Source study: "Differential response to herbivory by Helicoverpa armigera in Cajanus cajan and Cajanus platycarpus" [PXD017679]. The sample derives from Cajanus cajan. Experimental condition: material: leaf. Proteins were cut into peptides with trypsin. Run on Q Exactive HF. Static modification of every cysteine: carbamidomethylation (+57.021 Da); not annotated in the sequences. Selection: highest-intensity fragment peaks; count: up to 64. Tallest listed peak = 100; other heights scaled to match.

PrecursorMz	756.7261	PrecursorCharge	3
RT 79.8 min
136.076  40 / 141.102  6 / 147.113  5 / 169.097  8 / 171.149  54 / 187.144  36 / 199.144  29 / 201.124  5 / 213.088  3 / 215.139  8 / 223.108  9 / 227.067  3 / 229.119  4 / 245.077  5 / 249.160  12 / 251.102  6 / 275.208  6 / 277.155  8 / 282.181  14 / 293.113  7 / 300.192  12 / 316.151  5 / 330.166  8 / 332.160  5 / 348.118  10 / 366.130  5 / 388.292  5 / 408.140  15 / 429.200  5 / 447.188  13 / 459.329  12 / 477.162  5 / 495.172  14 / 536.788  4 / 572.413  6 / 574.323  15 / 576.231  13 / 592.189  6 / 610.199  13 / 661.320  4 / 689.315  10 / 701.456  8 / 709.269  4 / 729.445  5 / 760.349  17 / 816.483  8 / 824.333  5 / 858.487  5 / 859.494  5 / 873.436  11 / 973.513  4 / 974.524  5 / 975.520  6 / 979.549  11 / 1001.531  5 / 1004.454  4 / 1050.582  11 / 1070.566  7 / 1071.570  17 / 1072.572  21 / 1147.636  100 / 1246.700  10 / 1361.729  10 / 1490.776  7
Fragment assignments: 147.113 y1 +K, 275.208 y2 +K, 388.292 y3 +L, 459.329 y4 +A, 572.413 y5 +I, 701.456 y6 +E, 816.483 y7 +D, 979.549 y8 +Y, 1050.582 y9 +A, 1147.636 y10 +P, 574.323 y10 2+, 1246.700 y11 +V, 1361.729 y12 +D, 1490.776 y13 +E, 199.144 b2 +VV, 300.192 b3 +T, 282.181 b3-H2O, 1004.454 b9-H2O, 171.149 a2, 141.102 internal-PA-CO, 169.097 internal-PA, 187.144 internal-TI-CO, 201.124 internal-VT, 215.139 internal-TI, 223.108 internal-SY-CO, 227.067 internal-ED-H2O, 229.119 internal-ID, 245.077 internal-ED, 251.102 internal-SY, 293.113 internal-YE, 316.151 internal-IDS, 330.166 internal-TID, 332.160 internal-PAY, 348.118 internal-DSY-H2O, 366.130 internal-DSY, 408.140 internal-YED, 429.200 internal-DEIA, 447.188 internal-PAYD, 495.172 internal-DSYE, 576.231 internal-PAYDE, 689.315 internal-PAYDEI, 136.076 imm. Y
Match: VVTIDSYEDVPAYDEIALKK
Confidence: 0.99
PTMs: none; Molecular formula: C103H162N22O35; Mass error: -0.4 ppm; Share of listed intensity explained: 77%; Cleavages seen: 15 of 19; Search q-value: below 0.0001; Protein: Cysteine proteinase RD21a (KK1_030013, A0A151S0H6); Position in protein: 237-256; Residues whose order the peaks leave open: I4-Y7